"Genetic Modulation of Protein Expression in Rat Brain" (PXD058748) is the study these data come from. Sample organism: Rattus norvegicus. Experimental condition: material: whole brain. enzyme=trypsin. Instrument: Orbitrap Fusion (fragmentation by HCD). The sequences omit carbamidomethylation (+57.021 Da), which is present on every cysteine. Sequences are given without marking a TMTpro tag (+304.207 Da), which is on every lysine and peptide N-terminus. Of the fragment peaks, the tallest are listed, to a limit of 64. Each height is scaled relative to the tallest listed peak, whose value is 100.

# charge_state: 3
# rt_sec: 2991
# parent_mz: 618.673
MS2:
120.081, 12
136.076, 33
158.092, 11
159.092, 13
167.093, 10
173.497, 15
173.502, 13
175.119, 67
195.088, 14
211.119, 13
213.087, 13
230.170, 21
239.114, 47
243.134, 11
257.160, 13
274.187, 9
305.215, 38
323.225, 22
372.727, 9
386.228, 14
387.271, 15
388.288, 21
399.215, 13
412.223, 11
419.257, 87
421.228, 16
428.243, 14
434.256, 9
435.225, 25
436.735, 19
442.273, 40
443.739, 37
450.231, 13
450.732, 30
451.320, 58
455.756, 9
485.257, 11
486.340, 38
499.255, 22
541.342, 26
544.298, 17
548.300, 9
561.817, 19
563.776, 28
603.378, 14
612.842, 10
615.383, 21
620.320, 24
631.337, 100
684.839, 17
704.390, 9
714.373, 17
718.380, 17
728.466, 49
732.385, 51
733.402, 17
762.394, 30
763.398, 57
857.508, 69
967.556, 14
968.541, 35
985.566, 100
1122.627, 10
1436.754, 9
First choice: NPDTHQELEVLVR 0.99
Intensity explained: 60%
Cleavages seen: 11 of 12
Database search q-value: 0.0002
Precursor neutral mass: 1852.997 Da
Stretches of unproven order: P2-D3
Fragment assignments: 158.09 is y1-NH3 | 175.12 is y1 | 211.12 is internal TH-CO | 213.09 is internal PD | 239.11 is internal TH | 243.13 is internal EL | 257.16 is y2-NH3 | 274.19 is y2 | 305.22 is tag ion | 387.27 is y3 | 419.26 is b1 | 435.23 is b5++ | 486.34 is y4 | 499.26 is b6++ | 561.82 is y9++ | 563.78 is b7++ | 615.38 is y5 | 620.32 is b8++ | 631.34 is b3 | 684.84 is b9++ | 704.39 is a4 | 714.37 is b4-H2O | 718.38 is y12++ | 728.47 is y6 | 732.39 is b4 | 857.51 is y7 | 967.56 is y8-H2O | 968.54 is y8-NH3 | 985.57 is y8 | 1122.63 is y9